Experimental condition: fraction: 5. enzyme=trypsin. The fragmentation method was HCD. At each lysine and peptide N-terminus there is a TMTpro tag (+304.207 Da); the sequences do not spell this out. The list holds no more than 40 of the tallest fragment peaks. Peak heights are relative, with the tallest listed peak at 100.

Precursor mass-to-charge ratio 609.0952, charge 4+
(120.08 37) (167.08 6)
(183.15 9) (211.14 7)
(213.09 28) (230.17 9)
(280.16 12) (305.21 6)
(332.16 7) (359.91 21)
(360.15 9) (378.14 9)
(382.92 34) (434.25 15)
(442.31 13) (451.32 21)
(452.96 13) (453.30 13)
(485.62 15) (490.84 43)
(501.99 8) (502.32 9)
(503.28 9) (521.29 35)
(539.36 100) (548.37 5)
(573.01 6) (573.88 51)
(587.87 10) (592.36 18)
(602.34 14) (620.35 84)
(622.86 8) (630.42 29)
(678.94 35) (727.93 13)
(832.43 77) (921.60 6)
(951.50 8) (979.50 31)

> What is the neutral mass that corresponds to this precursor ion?
It is 2432.352 Da, since (m/z − 1.00728) × 4 gives that value.

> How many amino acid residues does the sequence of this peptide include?
Residues: 13.

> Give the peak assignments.
mz,ion
451.32,y(1)
442.31,y(2)^2
490.84,y(3)^2
539.36,y(4)^2
359.91,y(4)^3
622.86,y(5)^2
727.93,y(7)^2
485.62,y(7)^3
434.25,b(1)
521.29,b(2)
620.35,b(3)
832.43,b(5)
979.50,b(6)
573.88,y(5)-H3PO4^2
630.42,y(6)-H3PO4^2
678.94,y(7)-H3PO4^2
503.28,b(2)-H2O
602.34,b(3)-H2O
592.36,a(3)
951.50,a(6)
183.15,internal-PL-CO
211.14,internal-PL
213.09,internal-PD
360.15,internal-PDF
378.14,internal-PLS[+79.9663]
120.08,Imm-F
305.21,cleaved tag

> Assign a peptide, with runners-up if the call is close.
* ESVPDFPLS[+79.9663]PPKK | high

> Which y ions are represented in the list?
y1, y2, y3, y4, y5 and y7.

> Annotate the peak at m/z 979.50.
The m/z 979.50 peak is b(6), meaning the first 6 residues (ESVPDF), charge 1+.

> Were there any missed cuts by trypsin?
The count is 1, after K12.

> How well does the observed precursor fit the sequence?
The calculated m/z comes out at 609.0957, for an error of -0.9 ppm.